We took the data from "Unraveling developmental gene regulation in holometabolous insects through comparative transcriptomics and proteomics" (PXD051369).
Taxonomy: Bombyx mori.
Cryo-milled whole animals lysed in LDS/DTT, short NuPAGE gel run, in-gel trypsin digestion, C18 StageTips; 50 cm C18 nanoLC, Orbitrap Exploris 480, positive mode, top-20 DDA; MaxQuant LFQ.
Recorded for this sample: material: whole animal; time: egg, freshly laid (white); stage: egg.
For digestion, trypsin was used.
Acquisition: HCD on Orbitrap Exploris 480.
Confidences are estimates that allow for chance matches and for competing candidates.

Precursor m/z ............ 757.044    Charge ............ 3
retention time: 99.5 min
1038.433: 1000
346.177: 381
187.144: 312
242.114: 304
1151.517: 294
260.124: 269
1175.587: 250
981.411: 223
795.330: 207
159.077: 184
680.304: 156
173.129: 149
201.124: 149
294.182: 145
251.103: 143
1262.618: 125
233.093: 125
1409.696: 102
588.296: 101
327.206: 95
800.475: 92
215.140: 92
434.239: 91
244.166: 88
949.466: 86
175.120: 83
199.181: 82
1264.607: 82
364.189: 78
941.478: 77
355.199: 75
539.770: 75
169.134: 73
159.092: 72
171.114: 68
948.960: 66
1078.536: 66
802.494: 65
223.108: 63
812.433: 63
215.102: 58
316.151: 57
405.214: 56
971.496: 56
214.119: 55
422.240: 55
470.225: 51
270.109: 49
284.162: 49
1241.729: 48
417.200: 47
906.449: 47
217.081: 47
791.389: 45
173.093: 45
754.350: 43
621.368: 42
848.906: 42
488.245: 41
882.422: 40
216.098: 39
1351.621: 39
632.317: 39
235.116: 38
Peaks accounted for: 159.077 [b2], 242.114 [b3-H2O], 260.124 [b3], 294.182 [y2], 316.151 [int(SLD)], 355.199 [b4-H2O], 405.214 [y3-NH3], 417.200 [int(SLDT)], 422.240 [y3], 539.770 [y8(2+)], 588.296 [y9(2+)], 754.350 [int(PHENYL)], 791.389 [y13(2+)], 812.433 [y6], 848.906 [y14(2+)], 941.478 [y7], 948.960 [y16(2+)], 949.466 [y16(2+) iso1], 1078.536 [y8], 1175.587 [y9], 1262.618 [y10], 1409.696 [y11]
Ranked matches:
- SATISLDTAFSPHENYLQFK (confident, 99%)
PTMs: none
Formula: C103H153N25O33
Monoisotopic mass: 2268.1063 Da
Share of listed intensity explained: 32%
Residues whose order the peaks leave open: S1-A2, S5-L6, T8-A9, N15-L17, F19-K20